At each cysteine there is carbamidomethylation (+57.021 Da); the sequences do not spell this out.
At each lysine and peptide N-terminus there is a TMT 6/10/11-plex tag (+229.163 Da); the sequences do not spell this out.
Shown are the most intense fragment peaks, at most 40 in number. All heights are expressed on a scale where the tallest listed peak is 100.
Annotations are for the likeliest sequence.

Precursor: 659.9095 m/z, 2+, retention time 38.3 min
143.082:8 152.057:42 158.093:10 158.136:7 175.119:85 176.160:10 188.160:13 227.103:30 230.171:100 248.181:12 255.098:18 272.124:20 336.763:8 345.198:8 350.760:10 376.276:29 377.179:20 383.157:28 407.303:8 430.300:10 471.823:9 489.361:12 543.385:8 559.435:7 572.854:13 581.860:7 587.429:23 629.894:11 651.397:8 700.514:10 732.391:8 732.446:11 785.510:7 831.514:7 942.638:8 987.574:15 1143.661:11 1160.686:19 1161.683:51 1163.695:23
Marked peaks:
- 175.119: y1 +R
- 377.179: y3 +SD
- 732.391: y6 +ILE
- 587.429: b1 +K
- 700.514: b2 +I
- 942.638: b4 +LE
- 471.823: b4^2
- 572.854: b6^2 +SD
- 158.093: y1-NH3
- 559.435: a1
- 651.397: precursor-NH3^2
- 230.171: intact tag
Proposed peptides:
* KILESDR (almost certain)
Precursor error: +1.7 ppm
Matched intensity: 40%
Bond coverage: 4 of 6
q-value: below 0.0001
Protein match: Carbamoyl-phosphate synthase [ammonia], mitochondrial (Cps1, Q8C196)
Residues: 280-286
Order taken from the database: L3-E4, S5-D6

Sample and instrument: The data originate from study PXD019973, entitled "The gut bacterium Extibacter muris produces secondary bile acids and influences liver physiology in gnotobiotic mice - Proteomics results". Organism: Mus musculus. Conditions of this sample: material: liver. The peptides come from proteins digested with trypsin. The mass spectrometer was Q Exactive HF.